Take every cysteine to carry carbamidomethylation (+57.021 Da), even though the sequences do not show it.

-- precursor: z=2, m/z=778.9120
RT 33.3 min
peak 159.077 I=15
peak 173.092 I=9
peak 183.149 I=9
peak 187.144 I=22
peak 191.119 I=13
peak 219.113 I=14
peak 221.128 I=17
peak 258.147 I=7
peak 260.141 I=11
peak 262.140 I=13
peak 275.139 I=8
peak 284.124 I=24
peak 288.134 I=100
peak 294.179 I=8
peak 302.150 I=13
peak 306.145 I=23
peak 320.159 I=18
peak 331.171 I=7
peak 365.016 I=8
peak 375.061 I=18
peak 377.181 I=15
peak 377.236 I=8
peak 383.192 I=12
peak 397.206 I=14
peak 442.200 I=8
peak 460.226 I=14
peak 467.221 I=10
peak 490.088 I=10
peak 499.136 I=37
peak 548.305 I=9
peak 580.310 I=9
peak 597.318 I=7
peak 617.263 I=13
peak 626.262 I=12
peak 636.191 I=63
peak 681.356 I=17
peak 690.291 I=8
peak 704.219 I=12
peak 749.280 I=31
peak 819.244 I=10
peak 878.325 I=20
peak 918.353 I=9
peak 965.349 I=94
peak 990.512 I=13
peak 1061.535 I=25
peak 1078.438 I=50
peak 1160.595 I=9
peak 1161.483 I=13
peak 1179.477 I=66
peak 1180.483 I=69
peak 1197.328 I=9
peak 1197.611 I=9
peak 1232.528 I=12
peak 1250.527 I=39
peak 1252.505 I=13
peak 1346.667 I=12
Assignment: LPADVAEELATTAQK
Confidence: 0.90
Modifications: none; Elemental formula: C67H113N17O25; Monoisotopic mass: 1555.8094 Da; Error: +0.1 ppm; Explained intensity: 9%; Cleavages seen: 5 of 14; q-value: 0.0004; Residues the ladder does not order: L1-P2, A3-D4, E7-A10, T11-K15
Fragment matches:
* 548.31 = y5
* 990.51 = y9
* 1061.54 = y10
* 1160.60 = y11
* 1346.67 = y13
* 397.21 = b4
* 258.15 = y2-NH3
* 183.15 = a2

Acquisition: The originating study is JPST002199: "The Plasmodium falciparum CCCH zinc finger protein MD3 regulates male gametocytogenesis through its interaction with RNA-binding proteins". Digestion protease: trypsin. Fragmentation: HCD.